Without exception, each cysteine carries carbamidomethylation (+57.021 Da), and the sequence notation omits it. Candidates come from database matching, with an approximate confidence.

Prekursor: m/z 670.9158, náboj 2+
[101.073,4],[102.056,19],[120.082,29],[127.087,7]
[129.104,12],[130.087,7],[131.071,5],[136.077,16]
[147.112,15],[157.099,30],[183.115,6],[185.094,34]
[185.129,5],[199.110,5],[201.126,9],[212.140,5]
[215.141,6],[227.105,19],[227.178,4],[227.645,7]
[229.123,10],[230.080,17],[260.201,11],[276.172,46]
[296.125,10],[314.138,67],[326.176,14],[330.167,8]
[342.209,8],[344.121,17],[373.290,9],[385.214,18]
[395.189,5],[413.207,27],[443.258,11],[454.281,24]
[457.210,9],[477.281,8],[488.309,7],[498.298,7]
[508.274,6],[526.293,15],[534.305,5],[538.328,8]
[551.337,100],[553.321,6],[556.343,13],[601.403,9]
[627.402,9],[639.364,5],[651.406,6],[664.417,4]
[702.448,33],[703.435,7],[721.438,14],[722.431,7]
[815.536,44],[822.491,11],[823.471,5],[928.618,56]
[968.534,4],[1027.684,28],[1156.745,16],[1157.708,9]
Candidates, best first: {"SPEVLLTLDILK": "99%"}
Theoretical neutral mass: 1339.7963 Da
Precursor error: +15.5 ppm
Matched intensity: 60%
Bonds covered: 11 of 11
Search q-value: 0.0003
Source protein: Cytoplasmic dynein 1 heavy chain 1 (DYNC1H1, Q14204)
Protein positions: 294-305
Organism: Homo sapiens
Measured neutral mass: 1339.817 Da
Peak annotations: y1 = 147.112, y2 = 260.201, y3 = 373.290, y4 = 488.309, y5 = 601.403, y6 = 702.448, y7 = 815.536, y8 = 928.618, y9 = 1027.684, y10 = 1156.745, y11++ = 627.402, b2 = 185.094, b3 = 314.138, b4 = 413.207, b5 = 526.293, b6 = 639.364, b9 = 968.534, y1-H2O = 129.104, y1-NH3 = 130.087, b3-H2O = 296.125, b4-H2O = 395.189, b5-H2O = 508.274, a2 = 157.099, a4 = 385.214, a5 = 498.298, int PE-CO = 199.110, int EV-CO = 201.126, int LT = 215.141, int PE = 227.105, int LL = 227.178, int EV = 229.123, int PEV = 326.176, int TLD = 330.167, int EVL = 342.209, int LTLD = 443.258, immonium E = 102.056

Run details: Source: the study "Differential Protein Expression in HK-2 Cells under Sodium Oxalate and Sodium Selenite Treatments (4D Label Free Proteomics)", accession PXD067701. Material from Homo sapiens was analysed. Recorded for this sample: strain: HK-2; material: cells; treatment: sodium oxalate. The protease used was trypsin. Run on Q Exactive, fragmented with HCD.